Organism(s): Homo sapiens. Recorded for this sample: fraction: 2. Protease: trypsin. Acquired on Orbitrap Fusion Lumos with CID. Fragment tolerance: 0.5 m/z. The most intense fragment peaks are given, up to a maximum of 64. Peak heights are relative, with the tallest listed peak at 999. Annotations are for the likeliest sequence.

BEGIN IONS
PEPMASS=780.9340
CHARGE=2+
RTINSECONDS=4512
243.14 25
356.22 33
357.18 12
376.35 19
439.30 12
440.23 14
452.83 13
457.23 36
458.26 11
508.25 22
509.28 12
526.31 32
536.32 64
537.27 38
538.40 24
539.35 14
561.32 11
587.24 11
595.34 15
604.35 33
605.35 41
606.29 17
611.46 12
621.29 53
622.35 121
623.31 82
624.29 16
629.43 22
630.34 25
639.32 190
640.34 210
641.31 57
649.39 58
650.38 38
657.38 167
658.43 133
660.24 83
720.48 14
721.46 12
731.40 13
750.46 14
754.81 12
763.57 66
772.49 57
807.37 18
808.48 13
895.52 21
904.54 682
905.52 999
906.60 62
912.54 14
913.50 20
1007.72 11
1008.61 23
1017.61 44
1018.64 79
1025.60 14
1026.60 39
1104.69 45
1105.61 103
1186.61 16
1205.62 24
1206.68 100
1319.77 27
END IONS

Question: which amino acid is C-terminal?
Residue: lysine (K).

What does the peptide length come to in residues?
Its length is 12 residues.

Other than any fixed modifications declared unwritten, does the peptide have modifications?
Yes, this peptide carries carbamidomethylation on C11 and a TMT 6/10/11-plex tag on K12.

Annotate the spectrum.
536.32 is y2 | 649.39 is y3 | 720.48 is y4 | 904.54 is y6 | 1017.61 is y7 | 1104.69 is y8 | 1205.62 is y9 | 660.24 is y10++ | 243.14 is b2 | 356.22 is b3 | 457.23 is b4 | 657.38 is b6 | 912.54 is b9 | 1025.60 is b10 | 440.23 is b4-NH3 | 526.31 is b5-H2O | 639.32 is b6-H2O | 640.34 is b6-NH3 | 895.52 is b9-NH3 | 1008.61 is b10-NH3 | 629.43 is a6 | 458.26 is b4 13C | 641.31 is b6-NH3 13C

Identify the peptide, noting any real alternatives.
{"NQLTSLPSAIC(cam)K(tmt)": "99%"}

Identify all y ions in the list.
y2, y3, y4, y6, y7, y8, y9 and y10.